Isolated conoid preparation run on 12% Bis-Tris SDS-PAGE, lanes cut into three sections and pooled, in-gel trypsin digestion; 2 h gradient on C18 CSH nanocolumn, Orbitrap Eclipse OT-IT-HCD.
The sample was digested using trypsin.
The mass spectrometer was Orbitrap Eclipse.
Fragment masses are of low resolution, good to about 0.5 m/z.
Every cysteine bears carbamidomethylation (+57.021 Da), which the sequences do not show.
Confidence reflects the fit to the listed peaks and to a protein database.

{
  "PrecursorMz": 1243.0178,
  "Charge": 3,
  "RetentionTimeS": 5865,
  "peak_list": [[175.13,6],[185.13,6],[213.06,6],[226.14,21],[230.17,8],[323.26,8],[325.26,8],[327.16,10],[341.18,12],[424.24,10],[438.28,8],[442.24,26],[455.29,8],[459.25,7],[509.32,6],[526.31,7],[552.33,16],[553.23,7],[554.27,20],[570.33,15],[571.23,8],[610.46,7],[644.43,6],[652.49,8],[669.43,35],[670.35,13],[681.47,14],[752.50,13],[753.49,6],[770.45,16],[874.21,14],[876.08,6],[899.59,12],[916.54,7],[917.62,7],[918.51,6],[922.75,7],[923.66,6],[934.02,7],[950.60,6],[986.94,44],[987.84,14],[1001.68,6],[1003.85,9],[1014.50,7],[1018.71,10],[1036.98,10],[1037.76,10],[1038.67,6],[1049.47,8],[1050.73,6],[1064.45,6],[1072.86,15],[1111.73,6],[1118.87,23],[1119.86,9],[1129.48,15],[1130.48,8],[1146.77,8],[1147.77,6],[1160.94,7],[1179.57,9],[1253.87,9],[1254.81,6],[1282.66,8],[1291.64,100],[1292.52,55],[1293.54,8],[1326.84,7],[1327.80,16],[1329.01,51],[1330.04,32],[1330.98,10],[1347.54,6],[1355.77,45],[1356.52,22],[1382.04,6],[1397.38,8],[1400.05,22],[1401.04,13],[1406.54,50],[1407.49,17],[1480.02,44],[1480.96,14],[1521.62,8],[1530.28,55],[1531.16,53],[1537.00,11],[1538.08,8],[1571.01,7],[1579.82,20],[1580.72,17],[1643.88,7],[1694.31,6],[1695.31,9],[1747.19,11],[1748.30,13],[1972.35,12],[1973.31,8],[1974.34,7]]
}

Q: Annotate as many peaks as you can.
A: y(1) +R 175.13; y(7) 681.47; y(8) +A 752.50; y(10) +GL 922.75; y(12) +PV 1118.87; y(14) +PL 1329.01; y(15) +A 1400.05; y(16) +H 1537.00; y(18) +PL 1747.19; y(18)²⁺ 874.21; y(20) +PQ 1972.35; y(21)²⁺ +T 1036.98; y(22)²⁺ +A 1072.86; y(23)²⁺ +L 1129.48; y(26)²⁺ +PQV 1291.64; y(27)²⁺ +A 1326.84; y(28)²⁺ +G 1355.77; y(31)²⁺ +TFT 1530.28; y(32)²⁺ +V 1579.82; y(34)²⁺ +TQ 1694.31; b(2) +DP 213.06; b(3) +Q 341.18; b(5) +TQ 570.33; b(6) +V 669.43; b(7) +T 770.45; b(9) +FT 1018.71; b(11) +GA 1146.77; y(15)-H2O 1382.04; b(3)-H2O 323.26; b(5)-H2O 552.33; b(8)-H2O 899.59; b(9)-NH3 1001.68; a(2) 185.13; b(4)-H2O or y(4)-H2O 424.24; b(4) or y(4) 442.24; y(20)²⁺ or y(30)³⁺ 986.94; b(6) 13C 670.35; y(12) 13C 1119.86; b(11) 13C 1147.77; y(14) 13C 1330.04; y(15) 13C 1401.04; y(16) 13C 1538.08; y(18) 13C 1748.30; y(20) 13C 1973.31

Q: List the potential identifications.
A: DPQTQVTFTGAPQVLATPQPLHAPLPVGLAPAAAPVR
Certainty: 99%

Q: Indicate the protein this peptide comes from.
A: Ubiquitin-like domain-containing protein (TGME49_278780, S8ESJ2), residues 228 to 264.